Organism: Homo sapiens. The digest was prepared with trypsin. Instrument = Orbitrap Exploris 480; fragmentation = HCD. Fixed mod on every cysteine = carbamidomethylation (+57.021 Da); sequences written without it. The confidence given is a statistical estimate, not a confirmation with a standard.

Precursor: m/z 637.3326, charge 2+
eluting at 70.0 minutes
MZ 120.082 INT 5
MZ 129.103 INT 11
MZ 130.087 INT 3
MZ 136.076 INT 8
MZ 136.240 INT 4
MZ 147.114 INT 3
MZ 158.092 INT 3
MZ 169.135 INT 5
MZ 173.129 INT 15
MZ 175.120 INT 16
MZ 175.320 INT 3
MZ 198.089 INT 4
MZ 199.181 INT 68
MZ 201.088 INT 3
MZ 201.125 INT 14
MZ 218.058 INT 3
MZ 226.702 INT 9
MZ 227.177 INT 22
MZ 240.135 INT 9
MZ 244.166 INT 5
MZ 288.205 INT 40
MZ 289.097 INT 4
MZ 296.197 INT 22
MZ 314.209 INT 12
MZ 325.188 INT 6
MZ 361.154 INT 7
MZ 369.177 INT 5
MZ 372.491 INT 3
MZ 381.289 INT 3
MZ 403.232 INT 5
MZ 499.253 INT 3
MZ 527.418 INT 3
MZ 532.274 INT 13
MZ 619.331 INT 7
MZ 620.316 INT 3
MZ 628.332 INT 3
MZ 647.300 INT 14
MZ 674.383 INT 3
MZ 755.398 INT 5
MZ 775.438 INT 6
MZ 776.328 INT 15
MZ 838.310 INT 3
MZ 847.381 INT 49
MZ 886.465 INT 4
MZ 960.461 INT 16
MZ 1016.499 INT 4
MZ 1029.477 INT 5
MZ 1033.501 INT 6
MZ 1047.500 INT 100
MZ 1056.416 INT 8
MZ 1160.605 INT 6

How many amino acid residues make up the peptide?
Number of residues: 11.

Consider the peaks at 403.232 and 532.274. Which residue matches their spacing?
A residue mass of 129.043, that of glutamate (E), matches the observed gap of 129.042.

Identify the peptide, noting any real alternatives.
  IISIAEDEDLR	99%

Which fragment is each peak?
158.092  y1-17
173.129  int(IS-28)
175.120  y1
199.181  a2
201.088  int(AE)
201.125  int(IS)
227.177  b2
288.205  y2
296.197  b3-18
314.209  b3
403.232  y3
532.274  y4
628.332  p-18^2
647.300  y5
847.381  y7
960.461  y8
1029.477  y9-18
1047.500  y9

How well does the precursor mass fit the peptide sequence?
Referenced to the computed m/z of 637.3353, the error is -4.3 ppm.

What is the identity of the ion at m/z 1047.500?
m/z 1047.500, ion y9, the last 9 residues (SIAEDEDLR), charge 1+.

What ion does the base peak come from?
Peak m/z 1047.500 -> y9: the last 9 residues (SIAEDEDLR), charge 1+.